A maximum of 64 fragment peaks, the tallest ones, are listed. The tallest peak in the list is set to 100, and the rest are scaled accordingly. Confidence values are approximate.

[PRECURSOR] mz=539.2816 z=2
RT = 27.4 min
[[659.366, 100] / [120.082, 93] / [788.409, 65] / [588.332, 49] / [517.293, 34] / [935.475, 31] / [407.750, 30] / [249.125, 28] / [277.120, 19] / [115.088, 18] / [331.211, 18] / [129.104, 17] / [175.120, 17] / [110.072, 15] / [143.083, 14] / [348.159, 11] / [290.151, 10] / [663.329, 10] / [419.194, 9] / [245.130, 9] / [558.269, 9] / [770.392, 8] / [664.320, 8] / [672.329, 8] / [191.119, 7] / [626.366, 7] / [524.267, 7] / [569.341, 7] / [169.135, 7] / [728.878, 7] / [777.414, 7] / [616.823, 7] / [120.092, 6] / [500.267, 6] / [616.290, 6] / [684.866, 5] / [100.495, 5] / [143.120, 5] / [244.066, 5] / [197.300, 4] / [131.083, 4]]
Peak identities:
y_1+: 175.120
y_3+: 331.211
y_4+: 517.293
y_5+: 588.332
y_6+: 659.366
y_7+: 788.409
y_8+: 935.475
b_2+: 143.083
b_3+: 290.151
b_4+: 419.194
y_4-NH3+: 500.267
y_7-H2O+: 770.392
a_2+: 115.088
int FE-CO: 249.125
int FE: 277.120
int AFE: 348.159
F immonium: 120.082
Rank 1: AAFEAAWGVR [confident, 99%]
Molecular formula: C50H72N14O13; Mass error: +7.7 ppm; Matched intensity: 72%; Backbone bonds with an ion: 7 of 9; From protein: Formate dehydrogenase subunit alpha (C3Y92_01365, A0A4P6HLK1); Location: 361-370; Order not fixed by the main ion series: G8-V9

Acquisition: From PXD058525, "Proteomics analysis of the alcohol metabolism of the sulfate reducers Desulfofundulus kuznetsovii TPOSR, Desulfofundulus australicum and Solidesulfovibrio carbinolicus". Recorded for this sample: material: cells; genotype: wild type; treatment: electron donor: ethanol; dose: 20 mM; medium: sulfate basal medium with cobalt and vitamin B12; time: mid-exponential phase. Proteolytic enzyme: trypsin. Measured on Orbitrap Exploris 480 (HCD).